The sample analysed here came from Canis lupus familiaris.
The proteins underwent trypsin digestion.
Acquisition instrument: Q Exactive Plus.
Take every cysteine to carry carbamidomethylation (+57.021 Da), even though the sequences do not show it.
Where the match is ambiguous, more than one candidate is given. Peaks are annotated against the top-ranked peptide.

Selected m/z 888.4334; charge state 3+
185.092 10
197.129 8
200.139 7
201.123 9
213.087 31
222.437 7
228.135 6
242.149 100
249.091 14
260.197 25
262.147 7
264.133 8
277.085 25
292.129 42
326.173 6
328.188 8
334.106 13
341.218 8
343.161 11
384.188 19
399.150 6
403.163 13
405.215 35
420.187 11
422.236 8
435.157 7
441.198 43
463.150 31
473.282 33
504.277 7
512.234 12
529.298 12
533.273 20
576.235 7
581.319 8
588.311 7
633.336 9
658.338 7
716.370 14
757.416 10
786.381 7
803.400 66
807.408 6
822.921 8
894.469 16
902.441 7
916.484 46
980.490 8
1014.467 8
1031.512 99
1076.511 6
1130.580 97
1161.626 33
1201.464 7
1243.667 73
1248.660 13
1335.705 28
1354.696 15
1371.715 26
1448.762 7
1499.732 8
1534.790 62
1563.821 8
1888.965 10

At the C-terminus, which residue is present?
Lysine, K.

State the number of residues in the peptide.
Length: 25 residues.

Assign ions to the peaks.
y2 +IK at 260.197; y5 +GPD at 529.298; y6 +E at 658.338; y7 +V at 757.416; y8 +H at 894.469; y9++ +I at 504.277; y11 +PG at 1161.626; y11++ at 581.319; y12 +S at 1248.660; y13 +S at 1335.705; y14 +I at 1448.762; y15 +D at 1563.821; y18 +PDL at 1888.965; y19++ +A at 980.490; b2 +M(ox)E at 277.085; b3 +G at 334.106; b4 +E at 463.150; b5 +I at 576.235; y14-NH3++ at 716.370; b2-CH4SO at 213.087; b4-CH4SO at 399.150; b5-CH4SO at 512.234; a2 at 249.091; a4 at 435.157; int. PDL at 326.173; int. PDLD at 441.198; int. PGIHVE at 633.336

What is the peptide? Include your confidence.
* M(ox)EGEIQAPDLDISSPGIHVEGPDIK - very high, 99%

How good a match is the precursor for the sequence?
The m/z calculates to 888.4338, so the error is -0.5 ppm.

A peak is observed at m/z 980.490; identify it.
The peak at m/z 980.490 is assigned to y19++, which represents the last 19 residues (APDLDISSPGIHVEGPDIK), charge 2+.

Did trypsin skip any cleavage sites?
It has none.